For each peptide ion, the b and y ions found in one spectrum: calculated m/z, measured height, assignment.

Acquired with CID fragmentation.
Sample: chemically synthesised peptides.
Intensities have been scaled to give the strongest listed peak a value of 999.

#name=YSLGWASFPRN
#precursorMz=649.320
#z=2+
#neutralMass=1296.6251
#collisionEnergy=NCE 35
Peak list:
{251.10, 30} "b2+"
{289.16, 20} "y2+"
{346.18, 90} "y6++"
{364.19, 10} "b3+"
{386.21, 659} "y3+"
{421.21, 50} "b4+"
{439.22, 30} "y7++"
{524.27, 280} "y9++"
{533.28, 360} "y4+"
{567.79, 30} "y10++"
{583.29, 190} "b10++"
{607.29, 210} "b5+"
{620.32, 689} "y5+"
{678.32, 130} "b6+"
{691.35, 999} "y6+"
{765.36, 80} "b7+"
{877.43, 310} "y7+"
{912.43, 210} "b8+"
{934.45, 420} "y8+"
{1047.54, 110} "y9+"
{1134.57, 20} "y10+"
{1165.58, 30} "b10+"

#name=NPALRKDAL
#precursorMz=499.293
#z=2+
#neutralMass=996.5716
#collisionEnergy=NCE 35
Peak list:
{203.14, 20} "y2+"
{212.10, 70} "b2+"
{283.14, 80} "b3+"
{301.68, 10} "y5++"
{340.71, 40} "b6++"
{393.75, 200} "y7++"
{396.22, 20} "b4+"
{398.23, 280} "b7++"
{433.75, 330} "b8++"
{442.27, 999} "y8++"
{446.26, 30} "y4+"
{552.33, 30} "b5+"
{602.36, 90} "y5+"
{680.42, 70} "b6+"
{715.45, 170} "y6+"
{786.48, 90} "y7+"
{795.45, 40} "b7+"
{866.48, 40} "b8+"
{883.54, 20} "y8+"

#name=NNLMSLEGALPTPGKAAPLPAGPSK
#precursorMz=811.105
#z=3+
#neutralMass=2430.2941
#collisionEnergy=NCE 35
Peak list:
{331.20, 10} "y3+"
{342.18, 170} "b3+"
{383.73, 30} "y8++"
{388.22, 10} "y4+"
{419.25, 20} "y9++"
{454.76, 10} "y10++"
{459.26, 20} "y5+"
{473.22, 40} "b4+"
{518.81, 30} "y11++"
{556.31, 80} "y6+"
{560.25, 30} "b5+"
{595.85, 170} "y13++"
{646.37, 50} "y14++"
{669.39, 40} "y7+"
{673.33, 40} "b6+"
{694.90, 529} "y15++"
{751.44, 400} "y16++"
{762.40, 60} "b15++"
{766.45, 519} "y8+"
{786.96, 160} "y17++"
{797.92, 50} "b16++"
{802.38, 200} "b7+"
{815.47, 20} "y18++"
{833.44, 200} "b17++"
{837.48, 110} "y9+"
{859.40, 40} "b8+"
{879.99, 569} "y19++"
{881.96, 40} "b18++"
{908.52, 200} "y10+"
{930.43, 110} "b9+"
{936.53, 300} "y20++"
{938.50, 60} "b19++"
{980.05, 749} "y21++"
{987.03, 30} "b20++"
{1022.55, 20} "b21++"
{1036.61, 60} "y11+"
{1043.52, 170} "b10+"
{1045.57, 999} "y22++"
{1051.06, 30} "b22++"
{1093.64, 70} "y12+"
{1099.59, 20} "b23++"
{1102.11, 340} "y23++"
{1143.10, 20} "b24++"
{1190.69, 20} "y13+"
{1241.62, 60} "b12+"
{1291.74, 10} "y14+"
{1388.79, 10} "y15+"

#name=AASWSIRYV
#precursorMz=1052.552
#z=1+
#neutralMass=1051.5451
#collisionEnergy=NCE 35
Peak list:
{416.19, 30} "b4+"
{503.22, 45} "b5+"
{550.33, 60} "y4+"
{616.31, 45} "b6+"
{637.37, 60} "y5+"
{772.41, 999} "b7+"
{823.45, 179} "y6+"
{910.48, 194} "y7+"
{935.47, 507} "b8+"
{981.52, 45} "y8+"

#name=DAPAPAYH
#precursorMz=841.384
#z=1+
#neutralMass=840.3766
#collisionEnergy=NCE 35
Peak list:
{319.14, 110} "y2+"
{355.16, 20} "b4+"
{390.18, 10} "y3+"
{487.23, 929} "y4+"
{523.25, 30} "b6+"
{558.27, 60} "y5+"
{655.32, 999} "y6+"
{686.31, 410} "b7+"
{726.36, 849} "y7+"

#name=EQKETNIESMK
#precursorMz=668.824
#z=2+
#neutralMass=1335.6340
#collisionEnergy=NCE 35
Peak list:
{386.20, 500} "b3+"
{494.23, 250} "y4+"
{540.27, 749} "y9++"
{595.77, 749} "b10++"
{604.30, 749} "y10++"
{822.40, 749} "y7+"
{843.42, 250} "b7+"
{951.45, 999} "y8+"
{1079.54, 250} "y9+"

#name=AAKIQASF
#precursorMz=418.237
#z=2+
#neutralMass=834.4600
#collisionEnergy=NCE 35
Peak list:
{143.08, 127} "b2+"
{166.09, 746} "y1+"
{253.12, 422} "y2+"
{271.18, 98} "b3+"
{324.16, 436} "y3+"
{335.70, 352} "b7++"
{382.72, 28} "y7++"
{384.26, 169} "b4+"
{452.21, 127} "y4+"
{512.32, 676} "b5+"
{565.30, 253} "y5+"
{583.36, 464} "b6+"
{670.39, 999} "b7+"
{693.39, 506} "y6+"
{764.43, 42} "y7+"